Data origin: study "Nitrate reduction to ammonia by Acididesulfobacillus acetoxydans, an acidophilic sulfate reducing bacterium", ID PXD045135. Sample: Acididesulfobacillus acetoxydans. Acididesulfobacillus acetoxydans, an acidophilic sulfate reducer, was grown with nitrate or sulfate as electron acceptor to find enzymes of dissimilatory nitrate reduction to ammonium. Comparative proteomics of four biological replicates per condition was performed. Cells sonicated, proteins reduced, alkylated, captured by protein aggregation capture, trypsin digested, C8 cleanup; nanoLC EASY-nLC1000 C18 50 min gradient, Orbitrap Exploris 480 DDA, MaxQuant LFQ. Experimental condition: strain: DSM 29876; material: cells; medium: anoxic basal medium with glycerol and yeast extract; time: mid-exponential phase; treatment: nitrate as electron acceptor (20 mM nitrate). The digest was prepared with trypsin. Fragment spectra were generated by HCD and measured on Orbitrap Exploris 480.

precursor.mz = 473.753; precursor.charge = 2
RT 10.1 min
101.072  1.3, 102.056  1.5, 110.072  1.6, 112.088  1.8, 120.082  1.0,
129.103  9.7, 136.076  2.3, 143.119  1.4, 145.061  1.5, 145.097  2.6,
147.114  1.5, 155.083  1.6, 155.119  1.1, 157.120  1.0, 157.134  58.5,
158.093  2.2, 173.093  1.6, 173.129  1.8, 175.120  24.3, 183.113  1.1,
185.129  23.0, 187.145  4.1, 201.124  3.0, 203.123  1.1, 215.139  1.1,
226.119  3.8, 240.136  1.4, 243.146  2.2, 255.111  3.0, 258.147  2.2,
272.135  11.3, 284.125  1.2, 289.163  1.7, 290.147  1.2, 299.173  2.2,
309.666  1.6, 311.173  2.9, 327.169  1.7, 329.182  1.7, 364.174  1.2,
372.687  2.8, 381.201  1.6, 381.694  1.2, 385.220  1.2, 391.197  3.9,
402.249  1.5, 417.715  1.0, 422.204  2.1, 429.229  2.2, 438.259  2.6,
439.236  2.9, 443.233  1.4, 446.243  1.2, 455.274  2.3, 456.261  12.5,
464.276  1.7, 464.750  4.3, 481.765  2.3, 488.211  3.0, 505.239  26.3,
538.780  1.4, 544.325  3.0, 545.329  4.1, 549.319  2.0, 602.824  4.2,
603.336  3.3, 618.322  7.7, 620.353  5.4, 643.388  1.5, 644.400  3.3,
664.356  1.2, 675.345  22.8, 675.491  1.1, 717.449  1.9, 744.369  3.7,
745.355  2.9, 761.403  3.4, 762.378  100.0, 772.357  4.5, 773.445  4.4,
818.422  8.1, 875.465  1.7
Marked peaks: [(175.12, "y1"), (290.15, "y2"), (391.20, "y3"), (505.24, "y4"), (618.32, "y5"), (309.67, "y5++"), (675.35, "y6"), (762.38, "y7"), (381.69, "y7++"), (875.47, "y8"), (185.13, "b2"), (329.18, "b4"), (158.09, "y1-NH3"), (272.14, "y2-H2O"), (488.21, "y4-NH3"), (744.37, "y7-H2O"), (745.36, "y7-NH3"), (372.69, "y7-H2O++"), (429.23, "y8-H2O++"), (311.17, "b4-H2O"), (157.13, "a2"), (464.75, "precursor-H2O++"), (145.06, "internal SG"), (173.13, "internal LS-CO"), (183.11, "internal LS-H2O"), (201.12, "internal LS"), (240.14, "internal LSG-H2O"), (258.15, "internal LSG"), (112.09, "imm R-NH3")]
Leading candidate: ALSGINTDR (near certain)
Molecular formula: C38H67N13O15; Calculated monoisotopic mass: 945.4880 Da; Share of listed intensity explained: 70%; Species: Acididesulfobacillus acetoxydans; Measured neutral mass: 945.491 Da; Residues the ladder does not order: none